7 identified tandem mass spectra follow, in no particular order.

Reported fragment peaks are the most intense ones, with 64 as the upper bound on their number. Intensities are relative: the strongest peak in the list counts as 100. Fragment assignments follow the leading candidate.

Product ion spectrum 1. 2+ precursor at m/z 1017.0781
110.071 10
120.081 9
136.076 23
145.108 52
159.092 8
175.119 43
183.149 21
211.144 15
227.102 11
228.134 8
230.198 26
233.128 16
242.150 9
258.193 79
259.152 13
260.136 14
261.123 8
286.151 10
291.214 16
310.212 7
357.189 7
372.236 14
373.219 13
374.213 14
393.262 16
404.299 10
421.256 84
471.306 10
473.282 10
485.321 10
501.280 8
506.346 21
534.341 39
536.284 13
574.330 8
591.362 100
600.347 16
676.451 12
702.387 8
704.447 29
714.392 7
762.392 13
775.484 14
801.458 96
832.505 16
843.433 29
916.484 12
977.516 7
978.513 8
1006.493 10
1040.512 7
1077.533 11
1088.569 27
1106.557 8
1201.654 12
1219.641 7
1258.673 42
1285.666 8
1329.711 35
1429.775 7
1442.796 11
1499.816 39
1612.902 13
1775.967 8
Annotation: y1 +R (175.119), y3 +AQ (374.213), y4 +V (473.282), y5 +T (574.330), y6 +Q (702.387), y7 +V (801.458), y8 +D (916.484), y10 +AT (1088.569), y11 +L (1201.654), y12 +G (1258.673), y13 +A (1329.711), y14 +L (1442.796), y15 +G (1499.816), y16 +I (1612.902), y17 +Y (1775.967), b1 +(itraq4)-L (258.193), b2 +Y (421.256), b3 +I (534.341), b4 +G (591.362), b5 +L (704.447), b6 +A (775.484), b7 +G (832.505), y2-NH3 (286.151), y3-NH3 (357.189), a1 (230.198), a2 (393.262), a3 (506.346), a5 (676.451), int VQ (228.134), int GLA (242.150), immonium Y (136.076), cleaved tag (145.108)
Proposed peptide: (itraq4)-LYIGLAGLATDVQTVAQR
Conf.: 99%

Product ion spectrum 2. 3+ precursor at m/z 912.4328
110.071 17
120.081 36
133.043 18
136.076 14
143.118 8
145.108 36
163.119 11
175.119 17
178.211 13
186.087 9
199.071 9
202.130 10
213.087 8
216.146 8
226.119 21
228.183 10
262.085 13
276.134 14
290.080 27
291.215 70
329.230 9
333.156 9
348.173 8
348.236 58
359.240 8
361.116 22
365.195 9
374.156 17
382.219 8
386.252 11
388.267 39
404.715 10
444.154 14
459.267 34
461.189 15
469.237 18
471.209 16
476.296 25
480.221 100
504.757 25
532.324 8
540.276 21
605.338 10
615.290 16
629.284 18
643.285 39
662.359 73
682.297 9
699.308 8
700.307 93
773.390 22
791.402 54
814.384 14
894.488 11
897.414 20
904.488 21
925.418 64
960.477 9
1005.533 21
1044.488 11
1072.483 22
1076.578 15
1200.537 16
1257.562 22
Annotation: y1 +K(itraq4) (291.215), y2 +G (348.236), y3 +Q (476.296), y4 +E (605.338), y5 +G (662.359), y6 +E (791.402), y7 +L (904.488), y8 +T (1005.533), y9 +A (1076.578), b1 +(itraq4)-G (202.130), b2 +Y (365.195), b3 +D (480.221), b4 +Y (643.285), b5 +G (700.307), b7 +PQ (925.418), b8 +F (1072.483), b9 +Q (1200.537), b10 +G (1257.562), y3-NH3 (459.267), y6-H2O (773.390), b5-H2O (682.297), a4 (615.290), a8 (1044.488), int QG (186.087), int PQ (226.119), int C(cam)E-CO (262.085), int QF (276.134), int C(cam)E (290.080), int FQG (333.156), int C(cam)EA (361.116), immonium F (120.081), immonium C(cam) (133.043), immonium Y (136.076), cleaved tag (145.108)
Proposed peptide: (itraq4)-GYDYGPQFQGIC(cam)EATLEGEQGK(itraq4)
Conf.: 99%

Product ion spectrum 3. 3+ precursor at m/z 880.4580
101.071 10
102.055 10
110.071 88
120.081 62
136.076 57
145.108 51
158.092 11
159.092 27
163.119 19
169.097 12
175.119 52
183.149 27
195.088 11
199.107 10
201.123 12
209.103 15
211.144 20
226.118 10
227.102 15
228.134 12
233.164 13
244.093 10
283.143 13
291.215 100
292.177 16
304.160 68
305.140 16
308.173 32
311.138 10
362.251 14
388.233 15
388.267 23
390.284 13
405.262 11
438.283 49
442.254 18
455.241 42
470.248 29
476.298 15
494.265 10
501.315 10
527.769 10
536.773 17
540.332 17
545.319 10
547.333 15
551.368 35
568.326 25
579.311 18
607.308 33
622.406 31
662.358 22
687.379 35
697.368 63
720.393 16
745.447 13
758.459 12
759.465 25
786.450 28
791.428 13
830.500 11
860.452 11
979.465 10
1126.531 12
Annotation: y1 +K(itraq4) (291.215), y2 +F (438.283), y3 +L (551.368), y4 +A (622.406), y5 +H (759.465), y6 +A (830.500), b1 +(itraq4)-Y (308.173), b2 +F (455.241), b3 +I (568.326), b4 +E (697.368), a3 (540.332), int PL-CO (183.149), int EP-CO (199.107), int LS (201.123), int AH (209.103), int PL (211.144), int EP (227.102), int NL (228.134), int EN (244.093), immonium Q (101.071), immonium E (102.055), immonium H (110.071), immonium F (120.081), immonium Y (136.076), cleaved tag (145.108)
Proposed peptide: (itraq4)-YFIEPLSSENLDEQAHALFK(itraq4)
Conf.: 99%

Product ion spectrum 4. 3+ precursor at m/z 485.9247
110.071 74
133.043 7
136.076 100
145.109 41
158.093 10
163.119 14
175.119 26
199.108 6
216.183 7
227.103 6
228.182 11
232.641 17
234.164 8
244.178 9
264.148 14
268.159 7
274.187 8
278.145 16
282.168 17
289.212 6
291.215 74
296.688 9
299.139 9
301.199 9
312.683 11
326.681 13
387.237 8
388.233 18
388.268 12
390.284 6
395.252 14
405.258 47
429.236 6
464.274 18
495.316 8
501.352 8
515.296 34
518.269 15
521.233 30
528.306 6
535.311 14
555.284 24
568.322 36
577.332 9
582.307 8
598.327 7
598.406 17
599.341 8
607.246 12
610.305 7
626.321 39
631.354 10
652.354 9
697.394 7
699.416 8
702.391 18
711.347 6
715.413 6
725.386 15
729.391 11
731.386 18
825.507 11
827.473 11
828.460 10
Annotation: y1 +K(itraq4) (291.215), y2 +N (405.258), y3 +Y (568.322), y4 +Y (731.386), b1 +(itraq4)-H (282.168), b2 +L (395.252), b3 +C(cam) (555.284), b3++ (278.145), b4 +A (626.321), b5 +V (725.386), y1-NH3 (274.187), y2-NH3 (388.233), a4 (598.327), a5 (697.394), immonium H (110.071), immonium C(cam) (133.043), immonium Y (136.076), cleaved tag (145.109)
Proposed peptide: (itraq4)-HLC(cam)AVYYNK(itraq4)
Conf.: 99%

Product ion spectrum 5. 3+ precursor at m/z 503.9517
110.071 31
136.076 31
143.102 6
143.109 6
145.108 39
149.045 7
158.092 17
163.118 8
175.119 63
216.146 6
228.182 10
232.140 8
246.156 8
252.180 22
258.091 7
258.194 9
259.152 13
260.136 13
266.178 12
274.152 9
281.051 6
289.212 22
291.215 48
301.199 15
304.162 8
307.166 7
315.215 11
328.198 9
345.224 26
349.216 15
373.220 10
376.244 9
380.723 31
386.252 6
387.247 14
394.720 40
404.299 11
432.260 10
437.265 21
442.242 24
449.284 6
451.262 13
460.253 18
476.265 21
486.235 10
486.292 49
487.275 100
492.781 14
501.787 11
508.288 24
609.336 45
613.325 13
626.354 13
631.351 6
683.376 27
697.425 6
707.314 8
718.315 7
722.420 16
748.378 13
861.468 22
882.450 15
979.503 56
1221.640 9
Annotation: y1 +R (175.119), y3 +GL (345.224), y4 +Y (508.288), y5 +T (609.336), y6 +I (722.420), y7 +C(cam) (882.450), y8 +P (979.503), y9++ +K(itraq4) (626.354), b1 +(itraq4)-N (259.152), b2++ +K(itraq4) (266.178), b4++ +PC(cam) (394.720), b5++ +I (451.262), b6++ +T (501.787), y1-NH3 (158.092), y3-NH3 (328.198), b6-H2O++ (492.781), immonium Y (136.076), cleaved tag (145.108)
Proposed peptide: (itraq4)-NK(itraq4)PC(cam)ITYGLR
Conf.: 99%

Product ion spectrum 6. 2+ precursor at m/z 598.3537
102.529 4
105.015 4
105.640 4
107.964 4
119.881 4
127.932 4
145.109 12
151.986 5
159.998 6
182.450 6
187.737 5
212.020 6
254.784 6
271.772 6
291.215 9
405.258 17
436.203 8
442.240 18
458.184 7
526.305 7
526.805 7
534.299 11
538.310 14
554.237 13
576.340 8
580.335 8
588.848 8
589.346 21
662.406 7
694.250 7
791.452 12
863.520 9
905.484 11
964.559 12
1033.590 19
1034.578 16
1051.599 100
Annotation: y1 +K(itraq4) (291.215), y2 +N (405.258), y3 +E (534.299), y5 +GK(itraq4) (863.520), y6 +T (964.559), b4 (662.406), b5 +E (791.452), b6 +N (905.484), precursor-H2O++ (589.346), cleaved tag (145.109)
Proposed peptide: (itraq4)-STGK(itraq4)ENK(itraq4)
Conf.: 95%

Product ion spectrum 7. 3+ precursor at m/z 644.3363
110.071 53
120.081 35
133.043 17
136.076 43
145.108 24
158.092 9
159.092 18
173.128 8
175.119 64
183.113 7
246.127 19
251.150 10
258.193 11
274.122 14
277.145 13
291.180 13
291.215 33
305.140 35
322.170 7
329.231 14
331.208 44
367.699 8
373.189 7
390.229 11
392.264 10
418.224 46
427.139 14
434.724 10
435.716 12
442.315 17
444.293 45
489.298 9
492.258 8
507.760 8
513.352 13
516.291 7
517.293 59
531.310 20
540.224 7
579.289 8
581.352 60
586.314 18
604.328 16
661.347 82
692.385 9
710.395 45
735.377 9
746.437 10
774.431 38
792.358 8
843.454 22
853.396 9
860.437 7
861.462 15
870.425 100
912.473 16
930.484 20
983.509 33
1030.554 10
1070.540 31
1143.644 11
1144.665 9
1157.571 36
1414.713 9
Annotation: y1 +R (175.119), y3 +GV (331.208), y4 +L (444.293), y5 +H (581.352), y5++ (291.180), y6 +E (710.395), y7 +C(cam) (870.425), y7++ (435.716), y8 +L (983.509), y8++ (492.258), y9 +S (1070.540), y10 +S (1157.571), y10++ (579.289), y13 +SGL (1414.713), b1 +(itraq4)-C(cam) (305.140), b2 +L (418.224), b3 +V (517.293), b4 +S (604.328), b5 +G (661.347), b6 +L (774.431), b7 +S (861.462), y1-NH3 (158.092), y6-H2O (692.385), y7-NH3 (853.396), b4-H2O (586.314), b7-H2O (843.454), b8-H2O (930.484), a1 (277.145), a2 (390.229), a3 (489.298), a6 (746.437), int LC(cam)-CO (246.127), int HL (251.150), int LC(cam) (274.122), int C(cam)EH (427.139), int LC(cam)EH (540.224), immonium H (110.071), immonium C(cam) (133.043), cleaved tag (145.108)
Proposed peptide: (itraq4)-C(cam)LVSGLSSLC(cam)EHLGVR
Conf.: 99%

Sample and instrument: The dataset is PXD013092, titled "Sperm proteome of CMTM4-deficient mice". The analysed material came from Mus musculus. Conditions of this sample: material: sperm; itraq mix: Cmtm4 knockout and wild type. Proteins were cut into peptides with trypsin. Mass spectrometer used: Q Exactive.